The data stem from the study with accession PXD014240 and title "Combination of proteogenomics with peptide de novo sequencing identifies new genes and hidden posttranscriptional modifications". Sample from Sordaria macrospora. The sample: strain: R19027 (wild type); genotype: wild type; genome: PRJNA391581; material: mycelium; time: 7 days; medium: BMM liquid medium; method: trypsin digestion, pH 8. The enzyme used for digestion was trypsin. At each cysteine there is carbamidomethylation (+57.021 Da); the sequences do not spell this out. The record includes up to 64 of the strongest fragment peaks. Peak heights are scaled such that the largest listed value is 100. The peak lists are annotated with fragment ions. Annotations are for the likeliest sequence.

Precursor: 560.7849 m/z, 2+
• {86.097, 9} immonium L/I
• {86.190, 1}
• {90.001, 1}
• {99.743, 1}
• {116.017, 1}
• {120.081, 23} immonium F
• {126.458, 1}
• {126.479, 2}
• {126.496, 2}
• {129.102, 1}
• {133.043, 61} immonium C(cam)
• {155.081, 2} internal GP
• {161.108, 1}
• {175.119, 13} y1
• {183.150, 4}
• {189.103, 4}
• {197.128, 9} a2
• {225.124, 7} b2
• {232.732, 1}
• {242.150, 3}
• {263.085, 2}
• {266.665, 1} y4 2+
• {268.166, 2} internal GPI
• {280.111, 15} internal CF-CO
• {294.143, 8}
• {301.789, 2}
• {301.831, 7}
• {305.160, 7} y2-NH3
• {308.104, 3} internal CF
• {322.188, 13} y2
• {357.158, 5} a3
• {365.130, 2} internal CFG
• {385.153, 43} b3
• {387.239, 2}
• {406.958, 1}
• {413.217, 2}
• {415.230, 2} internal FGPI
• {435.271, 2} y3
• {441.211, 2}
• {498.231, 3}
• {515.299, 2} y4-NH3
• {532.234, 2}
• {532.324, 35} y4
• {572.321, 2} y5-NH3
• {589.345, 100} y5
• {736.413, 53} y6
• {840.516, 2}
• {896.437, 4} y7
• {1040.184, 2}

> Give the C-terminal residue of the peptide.
Arginine, R.

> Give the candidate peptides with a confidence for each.
[Gln->pyro-Glu]-QICFGPIFR
Est. probability: 0.99

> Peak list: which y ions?
y1, y2, y3, y4, y5, y6 and y7.

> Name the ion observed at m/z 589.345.
m/z 589.345 is identified as y5, representing the last 5 residues (GPIFR), charge 1+.

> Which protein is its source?
carnosine N-methyltransferase (SMACR_02553, A0A8S8ZAM9), residues 146 to 154.

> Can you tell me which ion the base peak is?
At m/z 589.345 the ion is y5, which denotes the last 5 residues (GPIFR), charge 1+.